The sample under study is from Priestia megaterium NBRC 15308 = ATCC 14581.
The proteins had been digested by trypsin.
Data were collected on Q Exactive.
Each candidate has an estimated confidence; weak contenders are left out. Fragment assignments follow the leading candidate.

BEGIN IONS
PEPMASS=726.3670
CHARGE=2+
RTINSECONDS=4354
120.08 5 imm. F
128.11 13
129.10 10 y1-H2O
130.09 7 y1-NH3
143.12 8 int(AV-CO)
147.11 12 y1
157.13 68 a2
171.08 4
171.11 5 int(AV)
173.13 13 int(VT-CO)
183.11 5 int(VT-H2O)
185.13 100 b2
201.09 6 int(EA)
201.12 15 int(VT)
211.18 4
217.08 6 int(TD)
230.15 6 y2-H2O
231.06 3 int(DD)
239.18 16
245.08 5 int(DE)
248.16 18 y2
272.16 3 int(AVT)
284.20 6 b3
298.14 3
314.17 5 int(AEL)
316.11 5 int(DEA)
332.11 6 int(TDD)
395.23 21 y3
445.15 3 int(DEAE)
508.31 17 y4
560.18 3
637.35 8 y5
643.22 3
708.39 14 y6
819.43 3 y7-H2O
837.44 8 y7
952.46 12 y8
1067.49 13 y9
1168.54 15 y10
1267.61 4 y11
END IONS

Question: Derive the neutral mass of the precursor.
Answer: In daltons, 1450.719, from (m/z − 1.00728) × 2.

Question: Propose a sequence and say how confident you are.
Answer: LAVTDDEAELFTK [confident, 99%]

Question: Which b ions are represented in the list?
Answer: b2 and b3.

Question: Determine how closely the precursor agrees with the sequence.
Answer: The m/z calculates to 726.3668, so the error is +0.2 ppm.